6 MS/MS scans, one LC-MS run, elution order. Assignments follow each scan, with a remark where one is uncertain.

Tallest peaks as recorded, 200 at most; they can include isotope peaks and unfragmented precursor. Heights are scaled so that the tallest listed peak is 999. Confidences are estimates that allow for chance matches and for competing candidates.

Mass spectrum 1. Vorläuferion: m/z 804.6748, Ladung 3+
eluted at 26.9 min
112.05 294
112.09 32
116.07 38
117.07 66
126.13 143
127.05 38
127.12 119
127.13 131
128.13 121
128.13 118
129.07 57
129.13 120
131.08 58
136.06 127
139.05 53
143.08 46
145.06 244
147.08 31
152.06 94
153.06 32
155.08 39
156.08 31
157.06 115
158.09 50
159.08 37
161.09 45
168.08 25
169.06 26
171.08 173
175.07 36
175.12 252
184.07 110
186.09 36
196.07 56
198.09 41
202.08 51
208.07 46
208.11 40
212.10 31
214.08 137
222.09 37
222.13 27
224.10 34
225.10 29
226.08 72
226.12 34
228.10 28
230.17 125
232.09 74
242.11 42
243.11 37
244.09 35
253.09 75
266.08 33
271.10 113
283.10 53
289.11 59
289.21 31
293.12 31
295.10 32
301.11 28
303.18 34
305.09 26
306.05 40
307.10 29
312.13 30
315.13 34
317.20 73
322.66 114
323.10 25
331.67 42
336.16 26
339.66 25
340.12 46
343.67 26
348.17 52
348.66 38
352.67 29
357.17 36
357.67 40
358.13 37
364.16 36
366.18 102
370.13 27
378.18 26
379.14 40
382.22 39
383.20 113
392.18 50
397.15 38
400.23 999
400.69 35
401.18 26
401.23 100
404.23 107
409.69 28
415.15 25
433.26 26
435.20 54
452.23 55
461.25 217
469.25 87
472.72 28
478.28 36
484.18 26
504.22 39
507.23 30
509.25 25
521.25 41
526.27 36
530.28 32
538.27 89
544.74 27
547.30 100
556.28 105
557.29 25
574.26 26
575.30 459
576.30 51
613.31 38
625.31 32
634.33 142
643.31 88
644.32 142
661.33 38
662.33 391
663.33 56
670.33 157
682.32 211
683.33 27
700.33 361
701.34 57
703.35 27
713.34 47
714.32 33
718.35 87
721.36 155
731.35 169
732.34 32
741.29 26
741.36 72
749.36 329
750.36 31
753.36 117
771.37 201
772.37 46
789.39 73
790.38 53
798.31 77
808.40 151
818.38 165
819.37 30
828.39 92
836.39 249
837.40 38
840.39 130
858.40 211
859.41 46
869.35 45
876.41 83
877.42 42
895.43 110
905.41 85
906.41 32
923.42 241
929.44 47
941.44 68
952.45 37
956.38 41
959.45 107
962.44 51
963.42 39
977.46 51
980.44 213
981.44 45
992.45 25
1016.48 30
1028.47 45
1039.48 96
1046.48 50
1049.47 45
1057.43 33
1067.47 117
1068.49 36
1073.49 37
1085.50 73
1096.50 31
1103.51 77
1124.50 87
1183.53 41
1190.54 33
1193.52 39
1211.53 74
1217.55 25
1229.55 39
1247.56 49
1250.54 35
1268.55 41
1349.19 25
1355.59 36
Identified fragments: {"175.12": "y1", "303.18": "y3", "400.23": "y4", "741.29": "y7", "798.31": "y8", "869.35": "y9", "956.38": "y10", "1057.43": "y11", "317.20": "b1", "404.23": "b2", "461.25": "b3", "575.30": "b4", "662.33": "b5", "749.36": "b6", "836.39": "b7", "923.42": "b8", "980.44": "b9", "1067.47": "b10", "1124.50": "b11", "1211.53": "b12", "1268.55": "b13", "1355.59": "b14", "158.09": "y1-NH3", "382.22": "y4-H2O", "383.20": "y4-NH3", "469.25": "y5-H3PO4", "556.28": "y6-H3PO4", "643.31": "y7-H3PO4", "700.33": "y8-H3PO4", "771.37": "y9-H3PO4", "858.40": "y10-H3PO4", "959.45": "y11-H3PO4", "1046.48": "y12-H3PO4", "1103.51": "y13-H3PO4", "1190.54": "y14-H3PO4", "1247.56": "y15-H3PO4", "644.32": "b5-H2O", "731.35": "b6-H2O", "818.38": "b7-H2O", "819.37": "b7-NH3", "905.41": "b8-H2O", "962.44": "b9-H2O", "963.42": "b9-NH3", "1049.47": "b10-H2O", "1193.52": "b12-H2O", "1250.54": "b13-H2O", "289.21": "a1", "433.26": "a3", "547.30": "a4", "634.33": "a5", "721.36": "a6", "808.40": "a7", "895.43": "a8", "952.45": "a9", "1039.48": "a10", "1096.50": "a11", "1183.53": "a12", "117.07": "internal SG-CO", "127.05": "internal SG-H2O", "129.07": "internal AG", "131.08": "internal SA-CO", "145.06": "internal SG", "147.08": "internal SS-CO", "155.08": "internal PG", "157.06": "internal SS-H2O", "159.08": "internal SA", "175.07": "internal SS", "184.07": "internal NS-H2O", "202.08": "internal NS", "214.08": "internal SSG-H2O", "226.12": "internal PGA", "232.09": "internal SSG", "271.10": "internal NSS-H2O", "289.11": "internal NSS", "112.09": "R-NH3 immonium", "230.17": "intact tag", "126.13": "tag reporter", "127.12": "tag reporter", "127.13": "tag reporter", "128.13": "tag reporter", "128.13": "tag reporter", "129.13": "tag reporter", "401.23": "y4 M+1", "557.29": "y6-H3PO4 M+1", "576.30": "b4 M+1", "663.33": "b5 M+1", "701.34": "y8-H3PO4 M+1", "750.36": "b6 M+1", "772.37": "y9-H3PO4 M+1", "837.40": "b7 M+1", "859.41": "y10-H3PO4 M+1", "906.41": "b8-H2O M+1", "981.44": "b9 M+1", "1068.49": "b10 M+1"}
Sequences that fit:
1. (+229.16)-SSGNSSSSGSGSGSTSAGSSS(+79.97)PGAR, probability 95%
Mass error: -0.5 ppm; Matched intensity: 66%; Backbone bonds with an ion: 21 of 24; Source protein: Aspartyl/asparaginyl beta-hydroxylase (ASPH, Q12797); Precursor neutral mass: 2411.003 Da; Residues whose order the peaks leave open: S19-S21, G23-A24

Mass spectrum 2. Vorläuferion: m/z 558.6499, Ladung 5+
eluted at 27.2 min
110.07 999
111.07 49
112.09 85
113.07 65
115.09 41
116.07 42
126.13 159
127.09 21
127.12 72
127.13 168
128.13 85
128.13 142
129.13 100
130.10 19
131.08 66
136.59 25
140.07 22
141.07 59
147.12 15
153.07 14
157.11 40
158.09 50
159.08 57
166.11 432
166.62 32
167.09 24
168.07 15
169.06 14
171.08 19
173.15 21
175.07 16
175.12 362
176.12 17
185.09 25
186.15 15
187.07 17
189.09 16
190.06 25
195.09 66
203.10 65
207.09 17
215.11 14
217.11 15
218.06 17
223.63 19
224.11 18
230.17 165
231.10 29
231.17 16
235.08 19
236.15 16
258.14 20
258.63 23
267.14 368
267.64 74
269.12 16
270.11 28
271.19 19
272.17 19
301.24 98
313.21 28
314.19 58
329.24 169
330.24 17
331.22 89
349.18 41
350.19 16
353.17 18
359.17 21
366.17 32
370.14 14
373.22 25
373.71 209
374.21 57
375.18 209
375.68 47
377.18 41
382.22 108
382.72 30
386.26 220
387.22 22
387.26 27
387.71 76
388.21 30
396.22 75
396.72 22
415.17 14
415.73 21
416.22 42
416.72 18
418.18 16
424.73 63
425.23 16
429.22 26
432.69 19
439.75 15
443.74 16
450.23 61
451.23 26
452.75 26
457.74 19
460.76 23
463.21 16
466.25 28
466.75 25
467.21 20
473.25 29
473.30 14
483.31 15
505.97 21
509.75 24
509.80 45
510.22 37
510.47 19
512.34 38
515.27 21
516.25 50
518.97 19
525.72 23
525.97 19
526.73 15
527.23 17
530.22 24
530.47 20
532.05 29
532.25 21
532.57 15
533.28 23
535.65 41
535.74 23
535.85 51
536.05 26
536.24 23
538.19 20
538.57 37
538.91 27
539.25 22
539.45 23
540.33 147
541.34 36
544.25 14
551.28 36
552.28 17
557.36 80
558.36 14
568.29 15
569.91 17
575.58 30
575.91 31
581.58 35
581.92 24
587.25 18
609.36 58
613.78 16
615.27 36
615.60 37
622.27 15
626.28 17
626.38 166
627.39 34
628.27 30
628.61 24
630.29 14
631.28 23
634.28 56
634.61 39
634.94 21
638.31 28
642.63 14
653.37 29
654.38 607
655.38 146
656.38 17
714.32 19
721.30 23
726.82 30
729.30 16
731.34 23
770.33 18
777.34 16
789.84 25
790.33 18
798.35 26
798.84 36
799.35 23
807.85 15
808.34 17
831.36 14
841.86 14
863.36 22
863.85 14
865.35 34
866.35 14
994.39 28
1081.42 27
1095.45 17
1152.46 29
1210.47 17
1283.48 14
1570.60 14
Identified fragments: {"175.12": "y1", "331.22": "y2", "166.11": "y2^2", "223.63": "y3^2", "533.28": "y4", "267.14": "y4^2", "375.18": "y6^2", "432.69": "y7^2", "329.24": "b1", "386.26": "b2", "483.31": "b3", "540.33": "b4", "654.38": "b5", "396.22": "b6^2", "424.73": "b7^2", "568.29": "b10^2", "157.11": "y1-H2O", "158.09": "y1-NH3", "313.21": "y2-H2O", "314.19": "y2-NH3", "429.22": "y3-NH3", "215.11": "y3-NH3^2", "515.27": "y4-H2O", "516.25": "y4-NH3", "258.14": "y4-H2O^2", "258.63": "y4-NH3^2", "630.29": "y5-H2O", "631.28": "y5-NH3", "731.34": "y6-H2O", "366.17": "y6-H2O^2", "467.21": "y8-H3PO4^2", "535.74": "y9-H3PO4^2", "613.78": "y10-H3PO4^2", "387.22": "b6-H2O^2", "387.71": "b6-NH3^2", "415.73": "b7-H2O^2", "416.22": "b7-NH3^2", "466.25": "b8-H2O^2", "301.24": "a1", "512.34": "a4", "626.38": "a5", "131.08": "internal GT-CO", "141.07": "internal GT-H2O", "159.08": "internal GT", "167.09": "internal HG-CO", "169.06": "internal EG-H2O", "187.07": "internal EG", "195.09": "internal HG", "203.10": "internal TE-CO", "231.10": "internal TE", "269.12": "internal PGN", "359.17": "internal SDR", "110.07": "H immonium", "112.09": "R-NH3 immonium", "230.17": "intact tag", "126.13": "tag reporter", "127.12": "tag reporter", "127.13": "tag reporter", "128.13": "tag reporter", "128.13": "tag reporter", "129.13": "tag reporter", "111.07": "H immonium M+1", "166.62": "y2^2 M+1", "176.12": "y1 M+1", "231.17": "intact tag M+1", "267.64": "y4^2 M+1", "330.24": "b1 M+1", "375.68": "y6^2 M+1", "387.26": "b2 M+1", "388.21": "b6-NH3^2 M+1", "396.72": "b6^2 M+1", "416.72": "b7-NH3^2 M+1", "425.23": "b7^2 M+1", "466.75": "b8-H2O^2 M+1", "536.24": "y9-H3PO4^2 M+1", "541.34": "b4 M+1", "627.39": "a5 M+1", "655.38": "b5 M+1", "656.38": "b5 M+2"}
Sequences that fit:
1. (+229.16)-VGPGNHGTEGSGGERHS(+79.97)DTDSDRR, probability 75%
2. (+229.16)-VGPGNHGT(+79.97)EGSGGERHSDTDSDRR, probability 15%
3. (+229.16)-VGPGNHGTEGSGGERHSDT(+79.97)DSDRR, probability 5%
The fragments leave the site open.
Source protein: Translocation protein SEC62 (SEC62, Q99442); Precursor neutral mass: 2788.213 Da

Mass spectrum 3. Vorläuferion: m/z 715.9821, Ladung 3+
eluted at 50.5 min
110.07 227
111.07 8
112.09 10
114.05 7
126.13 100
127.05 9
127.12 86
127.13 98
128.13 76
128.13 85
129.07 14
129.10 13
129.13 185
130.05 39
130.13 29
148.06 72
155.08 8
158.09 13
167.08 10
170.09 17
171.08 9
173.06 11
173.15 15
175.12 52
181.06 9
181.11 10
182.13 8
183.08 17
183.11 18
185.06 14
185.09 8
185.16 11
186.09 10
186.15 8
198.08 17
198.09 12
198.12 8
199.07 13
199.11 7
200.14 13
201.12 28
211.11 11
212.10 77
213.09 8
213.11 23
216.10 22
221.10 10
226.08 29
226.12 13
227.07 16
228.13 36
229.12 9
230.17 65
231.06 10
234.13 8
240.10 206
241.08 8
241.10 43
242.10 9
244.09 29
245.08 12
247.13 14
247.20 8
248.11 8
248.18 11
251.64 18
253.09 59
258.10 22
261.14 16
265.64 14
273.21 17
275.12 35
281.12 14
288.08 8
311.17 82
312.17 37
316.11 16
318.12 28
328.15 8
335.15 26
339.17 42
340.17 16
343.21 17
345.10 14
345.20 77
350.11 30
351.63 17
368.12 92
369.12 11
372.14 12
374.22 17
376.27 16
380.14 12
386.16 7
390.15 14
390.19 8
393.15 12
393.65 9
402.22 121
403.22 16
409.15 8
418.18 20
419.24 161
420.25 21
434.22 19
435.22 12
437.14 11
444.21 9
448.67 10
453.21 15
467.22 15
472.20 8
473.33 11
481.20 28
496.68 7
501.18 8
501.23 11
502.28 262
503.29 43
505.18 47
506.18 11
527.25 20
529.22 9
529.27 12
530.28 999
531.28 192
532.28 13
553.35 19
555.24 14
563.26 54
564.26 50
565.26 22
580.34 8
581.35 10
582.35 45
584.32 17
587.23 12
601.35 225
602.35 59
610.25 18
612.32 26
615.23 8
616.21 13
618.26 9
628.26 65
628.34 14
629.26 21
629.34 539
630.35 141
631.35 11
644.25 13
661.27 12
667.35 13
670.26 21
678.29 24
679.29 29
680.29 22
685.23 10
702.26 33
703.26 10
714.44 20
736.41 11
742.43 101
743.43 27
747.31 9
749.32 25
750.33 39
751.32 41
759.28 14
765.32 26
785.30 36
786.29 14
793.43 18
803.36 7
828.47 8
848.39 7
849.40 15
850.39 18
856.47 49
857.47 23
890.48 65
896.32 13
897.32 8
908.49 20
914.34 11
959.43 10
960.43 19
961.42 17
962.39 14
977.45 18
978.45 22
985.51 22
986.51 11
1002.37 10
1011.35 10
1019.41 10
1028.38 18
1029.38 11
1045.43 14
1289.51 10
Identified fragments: {"148.06": "y1", "261.14": "y2", "628.26": "y5", "765.32": "y6", "345.20": "b1", "402.22": "b2", "530.28": "b3", "629.34": "b4", "742.43": "b5", "856.47": "b6", "985.51": "b7", "130.05": "y1-H2O", "610.25": "y5-H2O", "747.31": "y6-H2O", "962.39": "y8-H3PO4", "612.32": "b4-NH3", "751.32": "b11-NH3^2", "374.22": "a2", "502.28": "a3", "601.35": "a4", "714.44": "a5", "828.47": "a6", "158.09": "internal GQ-CO", "186.09": "internal GQ", "200.14": "internal QV-CO", "201.12": "internal DL-CO", "216.10": "internal NE-CO", "226.08": "internal NE-H2O", "228.13": "internal QV", "229.12": "internal DL", "231.06": "internal DD", "244.09": "internal NE", "247.13": "internal HH-CO", "253.09": "internal HD", "275.12": "internal HH", "368.12": "internal HDD", "390.15": "internal HHD", "481.20": "internal HDDL", "505.18": "internal HHDD", "110.07": "H immonium", "230.17": "intact tag", "126.13": "tag reporter", "127.12": "tag reporter", "127.13": "tag reporter", "128.13": "tag reporter", "128.13": "tag reporter", "129.13": "tag reporter", "130.13": "tag reporter", "111.07": "H immonium M+1", "369.12": "internal HDD M+1", "403.22": "b2 M+1", "503.29": "a3 M+1", "506.18": "internal HHDD M+1", "531.28": "b3 M+1", "532.28": "b3 M+2", "602.35": "a4 M+1", "629.26": "y5 M+1", "630.35": "b4 M+1", "631.35": "b4 M+2", "743.43": "b5 M+1", "857.47": "b6 M+1", "986.51": "b7 M+1"}
Sequences that fit:
1. (+229.16)-DGQVINETS(+79.97)QHHDDLE, probability 70%
2. (+229.16)-DGQVINET(+79.97)SQHHDDLE, probability 30%
The fragments leave the site open.
Source protein: Vimentin (VIM, P08670); Precursor neutral mass: 2144.924 Da

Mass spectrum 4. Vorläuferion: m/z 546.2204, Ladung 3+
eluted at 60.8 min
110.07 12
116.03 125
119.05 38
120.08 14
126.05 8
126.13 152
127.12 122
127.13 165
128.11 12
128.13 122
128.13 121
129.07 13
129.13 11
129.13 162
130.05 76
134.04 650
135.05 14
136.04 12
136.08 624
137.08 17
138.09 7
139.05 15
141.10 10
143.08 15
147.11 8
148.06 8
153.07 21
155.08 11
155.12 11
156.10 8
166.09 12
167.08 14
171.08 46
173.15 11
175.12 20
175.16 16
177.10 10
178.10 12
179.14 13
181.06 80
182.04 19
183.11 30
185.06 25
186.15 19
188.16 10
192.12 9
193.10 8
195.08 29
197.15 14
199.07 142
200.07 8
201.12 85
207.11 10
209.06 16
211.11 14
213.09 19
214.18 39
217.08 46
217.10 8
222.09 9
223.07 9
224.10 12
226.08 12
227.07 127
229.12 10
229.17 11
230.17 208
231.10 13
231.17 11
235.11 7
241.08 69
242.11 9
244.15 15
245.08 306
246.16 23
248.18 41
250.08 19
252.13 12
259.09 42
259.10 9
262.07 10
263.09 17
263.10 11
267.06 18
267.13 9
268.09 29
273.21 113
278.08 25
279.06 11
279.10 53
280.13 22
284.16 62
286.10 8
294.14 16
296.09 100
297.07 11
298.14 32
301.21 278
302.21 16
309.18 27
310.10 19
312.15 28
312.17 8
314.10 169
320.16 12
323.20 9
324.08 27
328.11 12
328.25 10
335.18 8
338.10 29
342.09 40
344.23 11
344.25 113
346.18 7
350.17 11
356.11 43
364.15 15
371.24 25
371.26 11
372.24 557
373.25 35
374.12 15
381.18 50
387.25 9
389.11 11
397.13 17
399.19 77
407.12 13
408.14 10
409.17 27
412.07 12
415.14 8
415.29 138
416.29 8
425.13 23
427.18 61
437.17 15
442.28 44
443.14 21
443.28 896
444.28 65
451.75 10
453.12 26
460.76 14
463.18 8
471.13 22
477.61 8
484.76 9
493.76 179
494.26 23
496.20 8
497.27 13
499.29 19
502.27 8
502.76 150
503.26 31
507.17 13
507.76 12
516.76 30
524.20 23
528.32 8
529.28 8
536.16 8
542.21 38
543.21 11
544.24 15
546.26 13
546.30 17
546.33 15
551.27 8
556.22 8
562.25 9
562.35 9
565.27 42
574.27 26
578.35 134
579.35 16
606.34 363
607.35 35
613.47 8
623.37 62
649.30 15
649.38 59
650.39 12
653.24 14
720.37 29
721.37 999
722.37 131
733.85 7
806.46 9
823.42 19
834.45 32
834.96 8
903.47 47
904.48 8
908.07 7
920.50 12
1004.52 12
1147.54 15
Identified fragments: {"134.04": "y1", "263.09": "y2", "301.21": "b1", "372.24": "b2", "443.28": "b3", "606.34": "b4", "721.37": "b5", "834.45": "b6", "116.03": "y1-H2O", "245.08": "y2-H2O", "374.12": "y3-H2O", "903.47": "b7-H3PO4", "1147.54": "b9-H3PO4", "273.21": "a1", "344.25": "a2", "415.29": "a3", "578.35": "a4", "806.46": "a6", "143.08": "internal AA", "201.12": "internal DI-CO", "207.11": "internal AY-CO", "229.12": "internal DI", "231.10": "internal EE-CO", "235.11": "internal AY", "241.08": "internal EE-H2O", "259.09": "internal EE", "279.10": "internal YD", "412.07": "internal S(+79.97)ED", "136.08": "Y immonium", "230.17": "intact tag", "126.13": "tag reporter", "127.12": "tag reporter", "127.13": "tag reporter", "128.13": "tag reporter", "128.13": "tag reporter", "129.13": "tag reporter", "129.13": "tag reporter", "135.05": "y1 M+1", "137.08": "Y immonium M+1", "231.17": "intact tag M+1", "302.21": "b1 M+1", "373.25": "b2 M+1", "416.29": "a3 M+1", "444.28": "b3 M+1", "579.35": "a4 M+1", "607.35": "b4 M+1", "722.37": "b5 M+1", "904.48": "b7-H3PO4 M+1"}
Sequences that fit:
1. (+229.16)-AAAYDIS(+79.97)EDEED, probability 99%
Mass error: +0.1 ppm; Matched intensity: 66%; Backbone bonds with an ion: 8 of 11; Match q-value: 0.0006; Source protein: Choline-phosphate cytidylyltransferase A (PCYT1A, P49585); Precursor neutral mass: 1635.639 Da; Residues whose order the peaks leave open: S7-E10

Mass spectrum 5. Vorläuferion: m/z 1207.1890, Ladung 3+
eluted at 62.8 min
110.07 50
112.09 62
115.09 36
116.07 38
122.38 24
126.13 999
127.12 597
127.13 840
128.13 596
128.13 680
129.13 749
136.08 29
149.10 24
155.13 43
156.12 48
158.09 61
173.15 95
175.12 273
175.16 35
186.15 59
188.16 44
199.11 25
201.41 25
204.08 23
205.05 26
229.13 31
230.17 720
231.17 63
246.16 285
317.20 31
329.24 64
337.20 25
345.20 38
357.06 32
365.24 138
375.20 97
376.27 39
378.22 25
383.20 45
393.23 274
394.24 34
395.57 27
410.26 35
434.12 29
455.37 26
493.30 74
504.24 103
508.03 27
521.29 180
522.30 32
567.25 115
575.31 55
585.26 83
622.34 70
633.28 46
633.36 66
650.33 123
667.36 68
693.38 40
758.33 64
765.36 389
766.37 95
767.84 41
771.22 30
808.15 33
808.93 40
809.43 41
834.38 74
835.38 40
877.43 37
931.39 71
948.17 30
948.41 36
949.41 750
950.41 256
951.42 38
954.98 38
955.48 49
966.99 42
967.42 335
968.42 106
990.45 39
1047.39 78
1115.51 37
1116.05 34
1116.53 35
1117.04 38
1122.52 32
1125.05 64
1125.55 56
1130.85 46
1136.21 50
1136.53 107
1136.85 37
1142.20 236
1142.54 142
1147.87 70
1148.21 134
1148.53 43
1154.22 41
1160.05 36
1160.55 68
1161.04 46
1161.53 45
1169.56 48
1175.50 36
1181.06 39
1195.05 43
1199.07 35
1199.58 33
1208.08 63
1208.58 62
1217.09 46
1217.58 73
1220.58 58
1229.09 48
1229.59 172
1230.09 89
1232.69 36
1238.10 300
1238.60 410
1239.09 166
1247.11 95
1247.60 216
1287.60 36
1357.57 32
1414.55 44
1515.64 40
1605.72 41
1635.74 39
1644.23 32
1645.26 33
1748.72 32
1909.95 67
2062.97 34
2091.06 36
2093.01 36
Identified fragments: {"175.12": "y1", "246.16": "y2", "375.20": "y3", "504.24": "y4", "633.28": "y5", "808.93": "y11^2", "954.98": "y13^2", "393.23": "b1", "521.29": "b2", "650.33": "b3", "765.36": "b4", "1047.39": "b6", "158.09": "y1-NH3", "229.13": "y2-NH3", "2093.01": "y15-H3PO4", "1125.05": "y16-H3PO4^2", "1238.10": "y18-H3PO4^2", "834.38": "b5-H3PO4", "949.41": "b6-H3PO4", "1175.50": "b8-H3PO4", "365.24": "a1", "493.30": "a2", "622.34": "a3", "383.20": "internal PER", "112.09": "R-NH3 immonium", "136.08": "Y immonium", "230.17": "intact tag", "126.13": "tag reporter", "127.12": "tag reporter", "127.13": "tag reporter", "128.13": "tag reporter", "128.13": "tag reporter", "129.13": "tag reporter", "231.17": "intact tag M+1", "394.24": "b1 M+1", "522.30": "b2 M+1", "766.37": "b4 M+1", "809.43": "y11^2 M+1", "835.38": "b5-H3PO4 M+1", "950.41": "b6-H3PO4 M+1", "951.42": "b6-H3PO4 M+2", "955.48": "y13^2 M+1", "1125.55": "y16-H3PO4^2 M+1", "1238.60": "y18-H3PO4^2 M+1", "1239.09": "y18-H3PO4^2 M+2"}
Sequences that fit:
1. (+229.16)-YQEDS(+79.97)DPERS(+79.97)DYEEQQLQK(+229.16)EEEAR, probability 99%
Mass error: +0.3 ppm; Matched intensity: 66%; Backbone bonds with an ion: 12 of 23; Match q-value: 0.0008; Source protein: RNA demethylase ALKBH5 (ALKBH5, Q6P6C2); Precursor neutral mass: 3618.545 Da; Residues whose order the peaks leave open: S5-D6, P7-D11, Y12-E13, E14-K19

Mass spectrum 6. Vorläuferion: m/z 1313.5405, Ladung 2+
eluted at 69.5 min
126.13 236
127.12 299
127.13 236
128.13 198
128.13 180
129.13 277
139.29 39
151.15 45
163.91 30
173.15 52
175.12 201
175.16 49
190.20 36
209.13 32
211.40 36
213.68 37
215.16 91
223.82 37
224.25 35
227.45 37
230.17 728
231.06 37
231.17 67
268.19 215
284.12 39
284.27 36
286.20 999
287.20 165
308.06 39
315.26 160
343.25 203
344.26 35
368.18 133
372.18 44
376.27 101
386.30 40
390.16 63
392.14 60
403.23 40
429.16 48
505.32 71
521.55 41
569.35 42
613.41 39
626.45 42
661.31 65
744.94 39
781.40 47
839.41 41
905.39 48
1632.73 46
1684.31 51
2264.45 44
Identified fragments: {"175.12": "y1", "403.23": "y3", "661.31": "y5", "905.39": "y7", "343.25": "b1", "569.35": "b3", "315.26": "a1", "230.17": "intact tag", "126.13": "tag reporter", "127.12": "tag reporter", "127.13": "tag reporter", "128.13": "tag reporter", "128.13": "tag reporter", "129.13": "tag reporter", "231.17": "intact tag M+1", "344.26": "b1 M+1"}
Sequences that fit:
1. (+229.16)-LPEGPVDS(+79.97)EDDEEEDEEIDR, probability 90%
Mass error: -1.1 ppm; Matched intensity: 50%; Backbone bonds with an ion: 6 of 19; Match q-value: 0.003; Source protein: Rap guanine nucleotide exchange factor 6 (RAPGEF6, Q8TEU7); Precursor neutral mass: 2625.066 Da; Residues whose order the peaks leave open: P2-E3, G4-E13, E14-D15, I18-D19

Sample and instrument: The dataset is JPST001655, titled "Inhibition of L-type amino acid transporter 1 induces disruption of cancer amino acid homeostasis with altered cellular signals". Sampled organism(s): Homo sapiens. Sample conditions: material: biliary tract cancer cells; strain: KKU-100; time: 15 min; extract: Fe(III)-IMAC phosphopeptide enrichment. The proteins had been digested by trypsin. These spectra were measured on Q Exactive.